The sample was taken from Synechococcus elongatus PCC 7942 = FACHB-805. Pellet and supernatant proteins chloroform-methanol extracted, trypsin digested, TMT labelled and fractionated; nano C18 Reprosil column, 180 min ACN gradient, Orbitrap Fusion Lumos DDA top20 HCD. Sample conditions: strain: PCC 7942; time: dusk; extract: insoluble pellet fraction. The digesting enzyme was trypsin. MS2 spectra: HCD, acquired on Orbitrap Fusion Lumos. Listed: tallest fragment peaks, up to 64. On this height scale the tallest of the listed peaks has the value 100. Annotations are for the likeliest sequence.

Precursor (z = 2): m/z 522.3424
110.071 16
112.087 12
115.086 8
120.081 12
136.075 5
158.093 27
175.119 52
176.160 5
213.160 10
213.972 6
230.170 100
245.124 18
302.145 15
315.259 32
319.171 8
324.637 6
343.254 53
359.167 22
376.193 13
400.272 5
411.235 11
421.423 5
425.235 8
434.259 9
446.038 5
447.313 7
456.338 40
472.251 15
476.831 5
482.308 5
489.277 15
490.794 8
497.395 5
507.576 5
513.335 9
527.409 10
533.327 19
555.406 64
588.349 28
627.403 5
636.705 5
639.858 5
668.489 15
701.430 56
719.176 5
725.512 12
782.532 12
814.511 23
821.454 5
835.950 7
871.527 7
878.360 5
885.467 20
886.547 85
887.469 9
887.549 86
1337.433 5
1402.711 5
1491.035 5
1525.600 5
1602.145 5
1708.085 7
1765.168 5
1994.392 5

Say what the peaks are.
112.087 Imm-R-NH3, 158.093 y1-NH3+, 175.119 y1+, 213.160 internal LV, 230.170 tag ion, 245.124 y2-NH3+, 302.145 y3-NH3+, 315.259 a1+, 319.171 y3+, 343.254 b1+, 359.167 y4-NH3+, 376.193 y4+, 456.338 b2+, 472.251 y5-NH3+, 489.277 y5+, 513.335 precursor-H2O++, 527.409 a3+, 555.406 b3+, 588.349 y6+, 668.489 b4+, 701.430 y7+, 725.512 b5+, 782.532 b6+

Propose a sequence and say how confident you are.
[TMT6plex]-ILVIGGSR (0.99)

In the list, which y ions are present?
y1, y3, y4, y5, y6 and y7.